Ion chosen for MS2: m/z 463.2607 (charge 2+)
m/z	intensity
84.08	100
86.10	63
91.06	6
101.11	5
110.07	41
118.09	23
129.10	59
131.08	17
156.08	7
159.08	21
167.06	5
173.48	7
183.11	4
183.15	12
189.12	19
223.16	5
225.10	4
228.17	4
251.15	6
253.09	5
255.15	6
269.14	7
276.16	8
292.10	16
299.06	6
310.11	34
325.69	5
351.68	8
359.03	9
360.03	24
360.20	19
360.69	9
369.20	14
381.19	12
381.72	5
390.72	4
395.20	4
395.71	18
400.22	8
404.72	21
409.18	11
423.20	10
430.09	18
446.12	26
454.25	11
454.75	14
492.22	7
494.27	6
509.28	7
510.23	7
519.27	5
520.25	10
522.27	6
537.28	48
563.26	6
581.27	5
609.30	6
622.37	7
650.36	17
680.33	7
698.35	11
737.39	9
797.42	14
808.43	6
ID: KVGDHISAV
Posterior probability: 99%
Elemental formula: C40H68N12O13 | Precursor error: +4.3 ppm | Intensity explained: 69% | Bonds covered: 7 of 8 | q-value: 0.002 | Neutral mass: 924.507 Da | Order taken from the database: G3-D4
Labelled peaks: 84.08 is immonium K-NH3, 86.10 is immonium L/I, 101.11 is a1, 110.07 is immonium H, 118.09 is y1, 131.08 is int(SA-CO), 159.08 is int(SA), 189.12 is y2, 223.16 is int(HI-CO), 225.10 is int(DH-CO), 228.17 is b2, 251.15 is int(HI), 253.09 is int(DH), 269.14 is b5++, 276.16 is y3, 310.11 is int(GDH), 325.69 is b6++, 360.20 is b7-H2O++, 360.69 is b7-NH3++, 369.20 is b7++, 395.71 is b8-H2O++, 400.22 is b4, 404.72 is b8++, 409.18 is int(VGDH), 423.20 is int(GDHI), 454.25 is prec-H2O++, 454.75 is prec-NH3++, 509.28 is a5, 519.27 is b5-H2O, 520.25 is b5-NH3, 537.28 is b5, 622.37 is a6, 650.36 is b6, 680.33 is y7-H2O, 698.35 is y7, 737.39 is b7, 797.42 is y8, 808.43 is b8

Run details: Sample: Homo sapiens. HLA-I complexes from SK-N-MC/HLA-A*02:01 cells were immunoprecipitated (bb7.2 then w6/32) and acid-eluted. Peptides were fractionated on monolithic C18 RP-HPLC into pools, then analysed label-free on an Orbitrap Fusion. Sample conditions: run type: fraction series; strain: SK-N-MC expressing HLA-A*02:01; material: cells; health: Ewing sarcoma; treatment: interferon gamma; dose: 100 IU/mL; time: 24 h; extract: HLA class I peptides (bb7.2 immunoprecipitation); fraction: 2. Digestion enzyme: none used. Fragment spectra were generated by HCD and measured on Orbitrap Fusion.